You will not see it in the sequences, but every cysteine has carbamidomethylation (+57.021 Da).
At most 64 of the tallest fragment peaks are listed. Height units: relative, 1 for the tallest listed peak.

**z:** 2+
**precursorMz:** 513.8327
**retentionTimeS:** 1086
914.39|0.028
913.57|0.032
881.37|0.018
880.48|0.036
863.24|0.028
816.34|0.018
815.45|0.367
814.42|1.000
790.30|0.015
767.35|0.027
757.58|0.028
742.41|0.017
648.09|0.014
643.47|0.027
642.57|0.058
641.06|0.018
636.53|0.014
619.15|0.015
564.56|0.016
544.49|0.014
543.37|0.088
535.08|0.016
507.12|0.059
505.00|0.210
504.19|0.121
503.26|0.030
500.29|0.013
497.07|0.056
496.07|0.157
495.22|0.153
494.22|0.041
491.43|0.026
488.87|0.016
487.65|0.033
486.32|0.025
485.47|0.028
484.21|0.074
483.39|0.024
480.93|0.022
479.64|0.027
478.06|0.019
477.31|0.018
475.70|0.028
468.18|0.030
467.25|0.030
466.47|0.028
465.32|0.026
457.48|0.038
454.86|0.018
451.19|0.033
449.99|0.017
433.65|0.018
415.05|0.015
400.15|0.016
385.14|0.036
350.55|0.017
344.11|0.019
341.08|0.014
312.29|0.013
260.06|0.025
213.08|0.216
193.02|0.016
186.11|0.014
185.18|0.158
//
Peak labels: [(814.42, "y8+"), (815.45, "y8+ M+1"), (213.08, "b2+"), (505.00, "prec-H2O++"), (185.18, "a2+"), (543.37, "y5+"), (484.21, "b5+"), (880.48, "b9+"), (385.14, "b4+"), (913.57, "y9+"), (767.35, "b8+"), (260.06, "y2+"), (486.32, "y4+"), (881.37, "b9+ M+1"), (544.49, "y5+ M+1")]
Peptide call: LVGDVGLILK [99%]
PTMs: none | Error: +2.3 ppm | Matched intensity: 60% | Backbone bonds with an ion: 7 of 9 | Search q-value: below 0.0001 | Neutral mass: 1025.651 Da | Order not shown by the fragments: G3-D4

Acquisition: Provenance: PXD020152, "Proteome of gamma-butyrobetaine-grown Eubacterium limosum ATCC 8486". The sample analysed here came from Eubacterium limosum. The sample: strain: ATCC 8486; genome: CP019962.1; material: cells; treatment: gamma-butyrobetaine as growth substrate; dose: 50 mM; medium: defined anaerobic low salt medium. The proteins underwent trypsin digestion. Instrument: Orbitrap Fusion. Low-resolution MS/MS; allow 0.5 m/z on fragment masses.